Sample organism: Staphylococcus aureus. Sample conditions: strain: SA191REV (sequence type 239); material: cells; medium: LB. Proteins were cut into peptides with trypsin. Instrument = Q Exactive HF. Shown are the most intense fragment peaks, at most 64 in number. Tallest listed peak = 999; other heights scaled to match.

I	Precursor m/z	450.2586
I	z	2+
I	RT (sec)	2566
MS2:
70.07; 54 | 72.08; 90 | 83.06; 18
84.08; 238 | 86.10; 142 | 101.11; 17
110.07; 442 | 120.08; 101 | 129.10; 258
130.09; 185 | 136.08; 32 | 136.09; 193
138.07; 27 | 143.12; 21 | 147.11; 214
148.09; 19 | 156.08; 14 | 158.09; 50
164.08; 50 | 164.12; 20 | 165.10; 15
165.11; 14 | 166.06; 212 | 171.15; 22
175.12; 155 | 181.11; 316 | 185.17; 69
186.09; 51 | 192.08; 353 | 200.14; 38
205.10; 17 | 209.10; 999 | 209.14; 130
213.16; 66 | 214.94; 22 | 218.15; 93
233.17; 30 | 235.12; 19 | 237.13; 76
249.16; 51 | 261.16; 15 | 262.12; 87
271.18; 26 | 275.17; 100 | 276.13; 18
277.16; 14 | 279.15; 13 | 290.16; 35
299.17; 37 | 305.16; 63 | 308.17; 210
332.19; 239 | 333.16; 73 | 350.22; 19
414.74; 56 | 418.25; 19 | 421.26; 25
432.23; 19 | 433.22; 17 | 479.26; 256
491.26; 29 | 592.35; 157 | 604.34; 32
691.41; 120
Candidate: AHVIFGGAK (very high, 99%)
Mods: none
Molecular formula: C42H66N12O10
Calculated mass: 898.5025 Da
Mass error: +0.2 ppm
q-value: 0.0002
Precursor neutral mass: 898.503 Da
Stretches of unproven order: none
Annotated peaks:
72.08: imm(V)
84.08: imm(K-NH3)
86.10: imm(L/I)
101.11: imm(K)
110.07: imm(H)
120.08: imm(F)
129.10: y1-H2O
130.09: y1-NH3
147.11: y1
181.11: a2
185.17: int VI-CO
186.09: int GGA
200.14: y2-H2O
205.10: int FG
209.10: b2
209.14: int HV-CO
213.16: int VI
218.15: y2
233.17: int IF-CO
237.13: int HV
261.16: int IF
262.12: int FGG
275.17: y3
290.16: b3-H2O
308.17: b3
332.19: y4
333.16: int FGGA
350.22: int HVI
414.74: y8²⁺
421.26: b4
479.26: y5
592.35: y6
691.41: y7